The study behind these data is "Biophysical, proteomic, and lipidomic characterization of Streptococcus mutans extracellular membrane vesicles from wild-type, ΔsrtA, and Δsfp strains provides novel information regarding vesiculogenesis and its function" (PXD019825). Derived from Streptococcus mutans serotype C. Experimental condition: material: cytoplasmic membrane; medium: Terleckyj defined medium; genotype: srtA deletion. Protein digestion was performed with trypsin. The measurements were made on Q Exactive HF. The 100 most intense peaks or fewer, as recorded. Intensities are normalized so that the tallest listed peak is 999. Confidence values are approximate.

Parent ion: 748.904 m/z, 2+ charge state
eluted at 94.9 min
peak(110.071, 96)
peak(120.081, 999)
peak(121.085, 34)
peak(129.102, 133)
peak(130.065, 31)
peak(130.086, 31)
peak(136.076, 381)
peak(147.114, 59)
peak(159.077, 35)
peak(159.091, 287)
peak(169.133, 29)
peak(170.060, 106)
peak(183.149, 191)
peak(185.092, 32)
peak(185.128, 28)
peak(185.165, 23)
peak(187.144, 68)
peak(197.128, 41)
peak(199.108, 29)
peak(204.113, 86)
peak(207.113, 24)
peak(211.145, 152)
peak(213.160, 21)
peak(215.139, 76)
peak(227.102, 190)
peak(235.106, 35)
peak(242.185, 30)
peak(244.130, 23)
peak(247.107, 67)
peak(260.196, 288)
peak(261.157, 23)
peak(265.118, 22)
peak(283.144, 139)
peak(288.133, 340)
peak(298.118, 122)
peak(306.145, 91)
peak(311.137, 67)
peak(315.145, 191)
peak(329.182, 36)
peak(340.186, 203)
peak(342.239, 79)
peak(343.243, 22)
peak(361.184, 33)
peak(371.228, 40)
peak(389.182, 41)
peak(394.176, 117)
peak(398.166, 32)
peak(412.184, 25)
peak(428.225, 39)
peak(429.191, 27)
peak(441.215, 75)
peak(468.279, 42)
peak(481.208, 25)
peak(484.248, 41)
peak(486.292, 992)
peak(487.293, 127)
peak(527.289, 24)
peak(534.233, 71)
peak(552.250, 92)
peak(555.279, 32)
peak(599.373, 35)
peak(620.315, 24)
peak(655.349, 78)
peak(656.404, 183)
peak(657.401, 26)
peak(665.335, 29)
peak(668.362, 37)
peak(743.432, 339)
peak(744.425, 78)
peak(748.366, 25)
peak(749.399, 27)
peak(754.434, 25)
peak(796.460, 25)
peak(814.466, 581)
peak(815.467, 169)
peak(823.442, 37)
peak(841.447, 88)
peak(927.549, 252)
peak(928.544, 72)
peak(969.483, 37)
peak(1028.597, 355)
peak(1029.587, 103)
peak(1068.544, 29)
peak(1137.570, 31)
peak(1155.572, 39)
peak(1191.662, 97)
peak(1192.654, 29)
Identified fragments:
- y1, 147.114
- y2, 260.196
- y4, 486.292
- y5, 599.373
- y6, 656.404
- y7, 743.432
- y8, 814.466
- y9, 927.549
- y10, 1028.597
- y11, 1191.662
- b2, 159.077
- b3, 306.145
- y1-H2O, 129.102
- y1-NH3, 130.086
- y2-H2O, 242.185
- y3-H2O, 371.228
- y4-H2O, 468.279
- y8-H2O, 796.460
- b3-H2O, 288.133
- b5-H2O, 552.250
- b6-H2O, 665.335
- int. LP-CO, 183.149
- int. IA, 185.128
- int. TI-CO, 187.144
- int. TI-H2O, 197.128
- int. PE-CO, 199.108
- int. SF-CO, 207.113
- int. LP, 211.145
- int. TI, 215.139
- int. PE, 227.102
- int. SF, 235.106
- int. YT-H2O, 247.107
- int. YT, 265.118
- int. FY-CO, 283.144
- int. FY, 311.137
- int. IASG, 329.182
- int. LPE, 340.186
- int. FYT-H2O, 394.176
- int. FYT, 412.184
- imm(F), 120.081
- imm(Y), 136.076
- imm(F) isotope, 121.085
- y4 isotope, 487.293
- y6 isotope, 657.401
- y8 isotope, 815.467
- y9 isotope, 928.544
Potential peptides:
1. ASFYTIASGLPELK (confidence 99%)
Mods: none | Monoisotopic mass: 1495.7922 Da | Explained intensity: 76% | Cleavages seen: 11 of 13 | Taxon: Streptococcus mutans | Order not fixed by the main ion series: A1-S2, P11-E12